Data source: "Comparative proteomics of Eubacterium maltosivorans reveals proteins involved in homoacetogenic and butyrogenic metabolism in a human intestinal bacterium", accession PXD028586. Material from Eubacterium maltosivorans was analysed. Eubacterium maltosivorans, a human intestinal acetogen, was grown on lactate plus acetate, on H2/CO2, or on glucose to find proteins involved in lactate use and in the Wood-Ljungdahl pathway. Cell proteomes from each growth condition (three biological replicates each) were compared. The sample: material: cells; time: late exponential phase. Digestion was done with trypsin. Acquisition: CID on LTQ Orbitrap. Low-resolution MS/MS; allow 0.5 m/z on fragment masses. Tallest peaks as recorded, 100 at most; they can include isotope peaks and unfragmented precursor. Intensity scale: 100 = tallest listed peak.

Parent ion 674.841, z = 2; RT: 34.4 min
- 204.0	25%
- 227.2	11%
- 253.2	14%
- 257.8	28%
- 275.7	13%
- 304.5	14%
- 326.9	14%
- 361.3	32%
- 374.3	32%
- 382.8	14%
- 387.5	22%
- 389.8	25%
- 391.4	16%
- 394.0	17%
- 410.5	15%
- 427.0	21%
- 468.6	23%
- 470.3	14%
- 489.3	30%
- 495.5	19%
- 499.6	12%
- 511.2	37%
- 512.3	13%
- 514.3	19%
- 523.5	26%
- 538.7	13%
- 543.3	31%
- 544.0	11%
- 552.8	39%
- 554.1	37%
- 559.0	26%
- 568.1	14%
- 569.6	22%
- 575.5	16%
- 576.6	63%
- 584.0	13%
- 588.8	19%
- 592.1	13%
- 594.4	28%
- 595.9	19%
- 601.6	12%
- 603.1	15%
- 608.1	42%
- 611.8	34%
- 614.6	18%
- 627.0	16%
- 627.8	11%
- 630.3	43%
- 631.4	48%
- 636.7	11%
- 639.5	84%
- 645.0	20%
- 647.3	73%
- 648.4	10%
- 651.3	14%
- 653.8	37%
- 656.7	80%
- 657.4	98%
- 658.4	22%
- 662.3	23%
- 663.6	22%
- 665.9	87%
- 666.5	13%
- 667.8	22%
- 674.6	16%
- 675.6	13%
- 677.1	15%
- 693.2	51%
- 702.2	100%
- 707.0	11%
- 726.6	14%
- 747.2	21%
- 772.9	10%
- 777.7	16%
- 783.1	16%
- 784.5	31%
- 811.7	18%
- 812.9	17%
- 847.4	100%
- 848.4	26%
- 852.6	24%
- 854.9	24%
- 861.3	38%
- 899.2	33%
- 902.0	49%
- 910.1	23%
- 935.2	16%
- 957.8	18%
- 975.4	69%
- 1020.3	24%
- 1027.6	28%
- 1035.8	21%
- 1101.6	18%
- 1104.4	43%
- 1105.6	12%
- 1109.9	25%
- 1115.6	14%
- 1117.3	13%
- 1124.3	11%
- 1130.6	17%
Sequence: MIEQAEASGALTK (confidence 0.99)
Formula: C56H97N15O21S | Monoisotopic mass: 1347.6704 Da | Share of listed intensity explained: 27% | Bond coverage: 8 of 12 | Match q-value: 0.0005 | Source protein: cysteine synthase (cysM, A0A4V1GML3) | Position in protein: 49-61 | Taxon: Eubacterium maltosivorans | Observed mass: 1347.667 Da
Fragment matches: b6 = 702.2, y9 = 847.4, prec-H2O^2 = 665.9, y7 = 647.3, y10 = 975.4, y6 = 576.6, y11 = 1104.4, y11^2 = 552.8, b3 = 374.3, y3 = 361.3, y5 = 489.3, y9+i = 848.4, b11 = 1101.6, y11+i = 1105.6, b2-H2O = 227.2, y7+i = 648.4